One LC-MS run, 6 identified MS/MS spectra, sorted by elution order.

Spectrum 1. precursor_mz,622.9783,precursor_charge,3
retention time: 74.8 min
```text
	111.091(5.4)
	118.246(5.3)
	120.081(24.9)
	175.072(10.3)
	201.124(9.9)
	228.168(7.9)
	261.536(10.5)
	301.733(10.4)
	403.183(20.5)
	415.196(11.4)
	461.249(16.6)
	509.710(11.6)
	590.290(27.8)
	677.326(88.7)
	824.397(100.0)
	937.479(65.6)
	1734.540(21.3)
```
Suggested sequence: SSIDITNAQLFSETQGR (confidence 90%)
Precursor error: +0.6 ppm; Intensity explained: 84%; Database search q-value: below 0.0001; Organism: Staphylococcus aureus; Residues the ladder does not order: I3-D4, I5-Q9, T14-R17
Marked peaks: 120.081: imm(F); 175.072: b2; 201.124: internal SI; 403.183: b4; 415.196: internal TNAQ; 461.249: y4; 590.290: y5; 677.326: y6; 824.397: y7; 937.479: y8

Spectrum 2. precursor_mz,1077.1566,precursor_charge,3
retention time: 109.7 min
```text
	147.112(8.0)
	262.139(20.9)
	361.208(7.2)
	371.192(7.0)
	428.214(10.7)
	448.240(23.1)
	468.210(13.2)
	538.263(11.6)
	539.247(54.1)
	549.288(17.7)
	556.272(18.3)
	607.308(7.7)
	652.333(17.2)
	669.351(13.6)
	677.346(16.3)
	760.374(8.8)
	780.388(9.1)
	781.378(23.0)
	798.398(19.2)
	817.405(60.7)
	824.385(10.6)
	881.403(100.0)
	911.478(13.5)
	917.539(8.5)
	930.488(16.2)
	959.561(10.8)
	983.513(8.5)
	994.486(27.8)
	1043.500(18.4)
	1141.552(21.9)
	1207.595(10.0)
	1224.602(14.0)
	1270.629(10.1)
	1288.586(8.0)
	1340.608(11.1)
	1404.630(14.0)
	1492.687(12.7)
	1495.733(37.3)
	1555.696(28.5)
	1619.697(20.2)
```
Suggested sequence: QLENAIEIAGNAGDDVSEDM[Oxidation]FIGM[Oxidation]QTSVDK (confidence 99%)
Precursor error: +1.3 ppm; Intensity explained: 79%; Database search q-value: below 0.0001; Organism: Staphylococcus aureus; Residues the ladder does not order: Q1-E3, N4-A5, A9-V16, S17-D19
Marked peaks: 147.112: y1; 262.139: y2; 361.208: y3; 371.192: b3; 428.214: internal LENA; 448.240: y4; 468.210: b4-NH3; 538.263: b5-H2O; 539.247: b5-NH3; 549.288: y5; 556.272: b5; 652.333: b6-NH3; 669.351: b6; 677.346: y6; 780.388: b7-H2O; 781.378: b7-NH3; 798.398: b7; 817.405: y8-CH4SO; 824.385: y7; 881.403: y8; 911.478: b8; 930.488: y9-CH4SO; 994.486: y9; 1141.552: y10; 1207.595: b12-NH3; 1288.586: y11; 1555.696: y14-CH4SO; 1619.697: y14

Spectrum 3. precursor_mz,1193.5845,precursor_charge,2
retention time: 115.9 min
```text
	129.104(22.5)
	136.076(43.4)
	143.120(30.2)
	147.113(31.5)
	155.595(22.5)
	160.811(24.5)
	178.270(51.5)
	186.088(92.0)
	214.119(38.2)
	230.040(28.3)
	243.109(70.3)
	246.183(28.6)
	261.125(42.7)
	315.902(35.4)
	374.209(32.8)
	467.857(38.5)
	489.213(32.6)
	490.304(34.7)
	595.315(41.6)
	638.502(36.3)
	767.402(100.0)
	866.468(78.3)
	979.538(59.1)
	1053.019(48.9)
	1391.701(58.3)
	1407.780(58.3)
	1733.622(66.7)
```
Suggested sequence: NAGYTVDGAMAEQVIVTADYAVK (confidence 90%)
Precursor error: +0.9 ppm; Intensity explained: 48%; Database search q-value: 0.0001; Organism: Staphylococcus aureus; Residues the ladder does not order: N1-A2, Y4-V14, T17-A18, D19-A21
Marked peaks: 129.104: y1-H2O; 136.076: imm(Y); 147.113: y1; 186.088: b2; 243.109: b3; 246.183: y2; 489.213: b5-H2O; 595.315: y5; 767.402: y7; 866.468: y8; 979.538: y9

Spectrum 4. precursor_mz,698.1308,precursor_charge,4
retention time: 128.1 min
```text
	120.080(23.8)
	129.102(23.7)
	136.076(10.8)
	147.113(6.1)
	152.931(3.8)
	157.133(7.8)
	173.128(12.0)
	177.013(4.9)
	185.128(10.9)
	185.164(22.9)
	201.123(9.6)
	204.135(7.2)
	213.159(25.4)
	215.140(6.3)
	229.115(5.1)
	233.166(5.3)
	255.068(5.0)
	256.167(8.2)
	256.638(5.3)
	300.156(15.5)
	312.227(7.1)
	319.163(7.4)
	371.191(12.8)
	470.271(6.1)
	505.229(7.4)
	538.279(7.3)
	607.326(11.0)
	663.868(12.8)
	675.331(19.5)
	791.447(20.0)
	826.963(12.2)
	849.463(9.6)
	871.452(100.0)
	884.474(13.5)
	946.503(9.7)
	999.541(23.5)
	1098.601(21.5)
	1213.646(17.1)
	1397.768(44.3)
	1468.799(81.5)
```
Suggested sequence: IVVLEYSFADALAALDVKPVGIADDGK (confidence 99%)
Precursor error: +1.5 ppm; Intensity explained: 86%; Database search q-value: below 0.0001; Residues the ladder does not order: I1-V2, L4-A9, P19-V20, G21-I22, A23-D24
Marked peaks: 120.080: imm(F); 129.102: y1-H2O; 136.076: imm(Y); 147.113: y1; 157.133: internal AL-CO; 185.128: internal AL; 185.164: a2; 204.135: y2; 213.159: b2; 256.167: internal ALA; 300.156: internal DAL; 312.227: b3; 319.163: y3; 371.191: internal ADAL; 505.229: y5; 607.326: y12++; 663.868: y13++; 675.331: y7; 791.447: y16++; 826.963: y17++; 871.452: y9; 884.474: y18++; 999.541: y10; 1098.601: y11; 1213.646: y12; 1397.768: y14; 1468.799: y15

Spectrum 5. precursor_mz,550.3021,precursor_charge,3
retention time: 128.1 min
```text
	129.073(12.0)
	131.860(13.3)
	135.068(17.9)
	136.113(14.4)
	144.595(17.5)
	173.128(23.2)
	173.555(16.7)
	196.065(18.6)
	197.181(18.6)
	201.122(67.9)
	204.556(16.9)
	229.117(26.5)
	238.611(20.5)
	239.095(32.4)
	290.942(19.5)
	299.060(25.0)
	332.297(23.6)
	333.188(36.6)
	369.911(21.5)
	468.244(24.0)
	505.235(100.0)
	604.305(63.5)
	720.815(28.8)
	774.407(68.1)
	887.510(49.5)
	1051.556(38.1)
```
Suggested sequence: DIASVLYLGIVGDTGR (confidence 90%)
Precursor error: +0.8 ppm; Intensity explained: 47%; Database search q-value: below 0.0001; Residues the ladder does not order: D1-I2, A3-L8, G9-I10, G12-D13, T14-R16
Marked peaks: 201.122: a2; 229.117: b2; 333.188: y3; 468.244: b5-H2O; 505.235: y5; 604.305: y6; 774.407: y8

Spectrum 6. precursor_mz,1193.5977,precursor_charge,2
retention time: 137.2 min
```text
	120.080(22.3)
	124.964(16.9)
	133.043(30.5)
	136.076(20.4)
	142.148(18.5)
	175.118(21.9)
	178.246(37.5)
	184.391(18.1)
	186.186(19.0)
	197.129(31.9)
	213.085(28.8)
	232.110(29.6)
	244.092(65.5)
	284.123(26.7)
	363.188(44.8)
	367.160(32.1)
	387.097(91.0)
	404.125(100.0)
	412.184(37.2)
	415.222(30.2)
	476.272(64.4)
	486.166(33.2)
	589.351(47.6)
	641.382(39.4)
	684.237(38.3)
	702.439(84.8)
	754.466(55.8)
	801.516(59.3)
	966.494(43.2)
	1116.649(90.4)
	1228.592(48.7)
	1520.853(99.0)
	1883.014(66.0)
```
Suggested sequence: QDC[Carbamidomethyl]VSEFYQLSDLVLLLSEK (confidence 90%)
Precursor error: +1.5 ppm; Intensity explained: 59%; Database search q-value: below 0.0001; Residues the ladder does not order: Q1-D2, V4-F7, Y8-L10, S11-L13, S18-K20
Marked peaks: 120.080: imm(F); 133.043: imm(C(cam)); 136.076: imm(Y); 244.092: b2; 363.188: y3; 387.097: b3-NH3; 404.125: b3; 415.222: internal SDLV; 476.272: y4; 486.166: b4-NH3; 589.351: y5; 702.439: y6; 801.516: y7; 1116.649: y10; 1520.853: y13

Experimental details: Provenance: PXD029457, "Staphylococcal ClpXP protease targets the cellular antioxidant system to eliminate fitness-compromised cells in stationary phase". The sample derives from Staphylococcus aureus. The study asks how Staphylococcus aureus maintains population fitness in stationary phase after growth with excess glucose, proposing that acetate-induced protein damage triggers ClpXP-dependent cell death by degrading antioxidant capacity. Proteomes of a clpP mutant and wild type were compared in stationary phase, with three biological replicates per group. The digesting enzyme was trypsin. Note that the instrument was Orbitrap Fusion Lumos.